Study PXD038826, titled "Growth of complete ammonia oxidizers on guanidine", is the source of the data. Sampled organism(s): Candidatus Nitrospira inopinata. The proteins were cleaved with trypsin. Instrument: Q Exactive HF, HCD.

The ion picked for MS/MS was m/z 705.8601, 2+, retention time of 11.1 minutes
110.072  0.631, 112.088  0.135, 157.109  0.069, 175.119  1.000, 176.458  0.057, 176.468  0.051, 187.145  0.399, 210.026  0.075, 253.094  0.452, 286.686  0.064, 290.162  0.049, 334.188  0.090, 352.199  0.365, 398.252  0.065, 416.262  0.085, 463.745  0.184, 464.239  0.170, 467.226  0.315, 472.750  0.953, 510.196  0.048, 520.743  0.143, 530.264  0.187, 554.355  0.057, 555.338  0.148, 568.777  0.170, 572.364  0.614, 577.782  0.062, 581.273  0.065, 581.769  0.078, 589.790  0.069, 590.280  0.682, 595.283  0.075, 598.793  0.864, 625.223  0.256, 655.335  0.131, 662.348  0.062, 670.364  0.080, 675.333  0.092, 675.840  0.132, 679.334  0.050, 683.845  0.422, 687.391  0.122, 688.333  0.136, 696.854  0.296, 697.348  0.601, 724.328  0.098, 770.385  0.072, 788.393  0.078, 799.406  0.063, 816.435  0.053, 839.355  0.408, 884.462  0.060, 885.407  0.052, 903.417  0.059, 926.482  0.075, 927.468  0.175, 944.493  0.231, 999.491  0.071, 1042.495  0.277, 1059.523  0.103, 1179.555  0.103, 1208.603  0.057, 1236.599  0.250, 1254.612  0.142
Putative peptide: TIHDQEDQLRR (firm)
PTMs: none
Theoretical neutral mass: 1409.7011 Da
Backbone bonds with an ion: 8 of 10
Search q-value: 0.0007
Residues the ladder does not order: Q8-R10
Interpreted peaks:
m/z 110.072: imm. H
m/z 112.088: imm. R-NH3
m/z 157.109: y1-H2O
m/z 175.119: y1
m/z 187.145: a2
m/z 253.094: HD internal
m/z 334.188: b3-H2O
m/z 352.199: b3
m/z 398.252: QLR internal
m/z 463.745: y7-H2O²⁺
m/z 464.239: y7-NH3²⁺
m/z 467.226: b4
m/z 472.750: y7²⁺
m/z 510.196: HDQE internal
m/z 530.264: y8²⁺
m/z 554.355: y4-H2O
m/z 555.338: y4-NH3
m/z 572.364: y4
m/z 589.790: y9-H2O²⁺
m/z 590.280: y9-NH3²⁺
m/z 595.283: b5
m/z 598.793: y9²⁺
m/z 655.335: y10²⁺
m/z 670.364: y5-NH3
m/z 687.391: y5
m/z 696.854: precursor-H2O²⁺
m/z 697.348: precursor-NH3²⁺
m/z 724.328: b6
m/z 799.406: y6-NH3
m/z 816.435: y6
m/z 839.355: b7
m/z 926.482: y7-H2O
m/z 927.468: y7-NH3
m/z 944.493: y7
m/z 1042.495: y8-NH3
m/z 1059.523: y8
m/z 1179.555: y9-NH3
m/z 1208.603: a10
m/z 1236.599: b10